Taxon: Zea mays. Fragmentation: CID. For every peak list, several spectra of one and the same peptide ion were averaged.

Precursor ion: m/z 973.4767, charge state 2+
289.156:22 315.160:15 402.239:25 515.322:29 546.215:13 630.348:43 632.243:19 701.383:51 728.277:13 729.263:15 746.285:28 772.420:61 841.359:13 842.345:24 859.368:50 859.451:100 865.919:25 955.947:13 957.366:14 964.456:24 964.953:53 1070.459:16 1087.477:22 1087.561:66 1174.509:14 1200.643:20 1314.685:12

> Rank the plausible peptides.
TNVDDSNLDLSAADLINR (0.99)

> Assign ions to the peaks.
| m/z | ion |
|---|---|
| 289.156 | y2 |
| 402.239 | y3 |
| 515.322 | y4 |
| 630.348 | y5 |
| 701.383 | y6 |
| 772.420 | y7 |
| 859.451 | y8 |
| 1087.561 | y10 |
| 1200.643 | y11 |
| 1314.685 | y12 |
| 865.919 | y16^2 |
| 315.160 | b3 |
| 632.243 | b6 |
| 746.285 | b7 |
| 859.368 | b8 |
| 1087.477 | b10 |
| 1174.509 | b11 |
| 728.277 | b7-H2O |
| 729.263 | b7-NH3 |
| 841.359 | b8-H2O |
| 842.345 | b8-NH3 |
| 957.366 | b9-NH3 |
| 1070.459 | b10-NH3 |
| 964.456 | parent-H2O^2 |
| 964.953 | parent-NH3^2 |

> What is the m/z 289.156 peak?
At m/z 289.156 the ion is y2, which denotes the last 2 residues (NR), charge 1+.

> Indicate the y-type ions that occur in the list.
y2, y3, y4, y5, y6, y7, y8, y10, y11, y12 and y16.

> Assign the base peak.
The ion at m/z 859.451 is y8, corresponding to the last 8 residues (SAADLINR), charge 1+.

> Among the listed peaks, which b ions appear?
b3, b6, b7, b8, b10 and b11.